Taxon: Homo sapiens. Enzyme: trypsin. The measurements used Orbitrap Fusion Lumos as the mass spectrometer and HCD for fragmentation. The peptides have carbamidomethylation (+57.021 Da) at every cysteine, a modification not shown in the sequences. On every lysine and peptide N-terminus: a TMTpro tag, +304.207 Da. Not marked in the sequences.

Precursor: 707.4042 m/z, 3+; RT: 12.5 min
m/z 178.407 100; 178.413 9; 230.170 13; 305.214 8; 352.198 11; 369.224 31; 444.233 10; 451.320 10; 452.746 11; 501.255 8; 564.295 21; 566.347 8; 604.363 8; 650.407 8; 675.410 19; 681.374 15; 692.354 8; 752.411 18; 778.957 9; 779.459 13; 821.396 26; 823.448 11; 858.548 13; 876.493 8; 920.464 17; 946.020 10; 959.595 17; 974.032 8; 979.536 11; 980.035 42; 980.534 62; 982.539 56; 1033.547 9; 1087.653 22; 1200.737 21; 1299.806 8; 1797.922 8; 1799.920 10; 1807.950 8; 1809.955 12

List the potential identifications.
GSDQEVIQTGKPPR
Probability: 0.99

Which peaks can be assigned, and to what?
305.214: cleaved tag
352.198: y3-NH3
369.224: y3
564.295: b3
650.407: y9++
692.354: b4
778.957: y11++
779.459: y11++ iso1
821.396: b5
858.548: y5
876.493: b11++
920.464: b6
959.595: y6
1033.547: b7
1087.653: y7
1200.737: y8
1299.806: y9

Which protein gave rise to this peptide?
Phosphoinositide 3-kinase regulatory subunit 4 (PIK3R4, Q99570), residues 878 to 891.

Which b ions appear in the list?
b3, b4, b5, b6, b7 and b11.

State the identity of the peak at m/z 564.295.
mz=564.295; ion=b3; description=the first 3 residues (GSD), charge 1+

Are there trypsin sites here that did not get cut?
None were missed.